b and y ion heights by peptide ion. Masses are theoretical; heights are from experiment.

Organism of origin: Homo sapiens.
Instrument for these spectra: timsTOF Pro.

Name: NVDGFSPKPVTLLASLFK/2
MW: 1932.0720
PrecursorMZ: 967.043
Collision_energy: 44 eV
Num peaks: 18
294.181 36 y2
329.146 74 b3
386.167 91 b4
407.265 67 y3
494.297 100 y4
533.235 29 b5
565.334 29 y5
620.267 64 b6
678.419 13 y6
717.320 55 b7
791.503 72 y7
845.415 13 b8
892.550 31 y8
1041.536 13 b10
1088.671 44 y10
1142.584 62 b11
1255.668 29 b12
1313.819 13 y12

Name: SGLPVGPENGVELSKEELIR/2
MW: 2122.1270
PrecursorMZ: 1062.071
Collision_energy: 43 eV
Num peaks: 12
288.203 100 y2
355.198 20 b4
454.266 56 b5
511.287 69 b6
530.330 67 y4
659.372 58 y5
737.383 22 b8
787.467 85 y6
874.499 42 y7
1007.516 85 b11
1116.626 18 y9
1612.854 38 y14

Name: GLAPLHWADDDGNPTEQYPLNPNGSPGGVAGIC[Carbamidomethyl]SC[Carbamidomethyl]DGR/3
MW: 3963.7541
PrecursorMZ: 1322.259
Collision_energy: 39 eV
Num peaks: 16
507.198 66 y4
594.230 68 y5
653.287 97 y13(2+)
754.261 54 y6
830.862 37 y17(2+)
887.883 34 y18(2+)
924.366 17 y8
990.940 42 b18(2+)
992.952 43 y20(2+)
1074.484 100 y21(2+)
1096.008 35 b20(2+)
1138.513 57 y22(2+)
1153.030 83 b21(2+)
1305.567 20 y13
1330.604 37 b25(2+)
1362.607 18 b13

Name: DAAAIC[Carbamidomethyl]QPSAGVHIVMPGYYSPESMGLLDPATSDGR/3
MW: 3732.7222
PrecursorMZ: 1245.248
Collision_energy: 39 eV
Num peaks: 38
258.108 7 b3
329.146 36 b4
434.199 18 y4
442.230 7 b5
535.247 16 y5
602.260 17 b6
703.337 61 y7
730.319 31 b7
745.875 74 b15(2+)
773.364 100 y15(2+)
811.395 33 b16(2+)
816.880 39 y16(2+)
818.364 29 y8
898.412 27 y17(2+)
931.448 31 y9
969.964 34 b19(2+)
979.944 19 y18(2+)
985.441 10 b10
1044.532 26 y10
1051.495 19 b20(2+)
1056.981 58 y20(2+)
1095.011 38 b21(2+)
1101.553 21 y11
1122.501 41 y21(2+)
1141.531 44 b12
1172.035 8 y22(2+)
1232.594 25 y12
1251.575 8 b24(2+)
1317.095 28 b25(2+)
1345.606 19 b26(2+)
1375.152 23 y26(2+)
1391.674 13 b14
1402.148 17 b27(2+)
1490.742 7 b15
1502.713 17 y29(2+)
1516.204 31 b29(2+)
1566.742 17 y30(2+)
1650.772 28 b32(2+)

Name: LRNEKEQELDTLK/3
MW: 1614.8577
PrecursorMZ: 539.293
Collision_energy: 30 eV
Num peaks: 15
260.197 38 y2
270.192 79 b2
384.235 59 b3
385.711 98 b6(2+)
476.271 45 y4
488.253 44 y8(2+)
513.278 100 b4
514.262 36 b8(2+)
570.804 60 b9(2+)
589.356 63 y5
628.318 43 b10(2+)
641.373 42 b5
678.841 10 b11(2+)
718.398 28 y6
846.457 10 y7

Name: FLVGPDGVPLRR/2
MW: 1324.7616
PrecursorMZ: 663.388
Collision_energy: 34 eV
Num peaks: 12
261.160 77 b2
331.220 40 y2
360.228 72 b3
417.250 18 b4
541.357 96 y4
629.329 39 b6
686.351 63 b7
697.447 100 y6
812.474 19 y7
909.526 21 y8
966.548 39 y9
1065.616 18 y10

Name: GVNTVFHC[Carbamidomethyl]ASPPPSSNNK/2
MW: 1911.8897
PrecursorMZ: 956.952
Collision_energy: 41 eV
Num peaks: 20
261.156 39 y2
372.188 76 b4
375.199 57 y3
462.231 26 y4
471.256 50 b5
549.263 32 y5
618.325 39 b6
646.315 86 y6
743.368 53 y7
755.383 44 b7
840.421 100 y8
915.414 27 b8
927.453 50 y9
986.451 13 b9
998.490 49 y10
1073.483 29 b10
1158.521 49 y11
1267.589 12 b12
1295.580 49 y12
1442.648 24 y13

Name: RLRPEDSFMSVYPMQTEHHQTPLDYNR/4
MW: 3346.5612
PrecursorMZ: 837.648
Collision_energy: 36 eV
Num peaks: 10
384.212 80 b6(2+)
452.225 74 y3
572.281 100 y9(2+)
741.364 48 b12(2+)
777.389 40 y6
878.437 11 y7
1006.495 54 y8
1034.485 48 b17(2+)
1108.513 26 y18(2+)
1143.554 29 y9

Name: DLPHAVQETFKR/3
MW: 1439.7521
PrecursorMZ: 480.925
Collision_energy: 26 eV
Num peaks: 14
276.169 36 y4(2+)
404.719 23 y6(2+)
450.282 19 y3
463.230 20 b4
534.267 30 b5
551.330 41 y4
558.301 100 y9(2+)
606.828 99 y10(2+)
633.336 31 b6
663.370 18 y11(2+)
680.373 17 y5
761.394 9 b7
808.431 9 y6
978.537 36 y8

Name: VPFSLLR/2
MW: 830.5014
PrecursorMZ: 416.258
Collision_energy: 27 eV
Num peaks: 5
288.203 6 y2
401.287 11 y3
488.319 49 y4
635.388 100 y5
732.440 21 y6

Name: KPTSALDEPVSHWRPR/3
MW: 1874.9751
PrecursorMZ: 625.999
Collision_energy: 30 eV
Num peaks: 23
226.155 50 b2
272.172 36 y2
414.235 37 b4
419.725 40 y6(2+)
428.273 7 y3
470.243 28 b9(2+)
485.272 18 b5
517.786 56 y8(2+)
582.307 62 y9(2+)
598.356 8 b6
614.352 15 y4
639.821 58 y10(2+)
696.363 18 y11(2+)
713.383 19 b7
731.881 34 y12(2+)
775.397 44 y13(2+)
825.921 29 y14(2+)
838.443 53 y6
842.425 17 b8
851.439 14 b15(2+)
874.447 100 y15(2+)
937.511 7 y7
1163.607 26 y9

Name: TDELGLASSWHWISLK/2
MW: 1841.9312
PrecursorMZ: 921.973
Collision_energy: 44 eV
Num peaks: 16
346.124 62 b3
347.229 92 y3
459.209 100 b4
460.313 47 y4
516.230 96 b5
629.314 43 b6
646.392 11 y5
700.351 54 b7
783.451 47 y6
787.383 39 b8
969.531 70 y7
1056.562 48 y8
1143.595 44 y9
1214.632 75 y10
1384.737 60 y12
1497.821 12 y13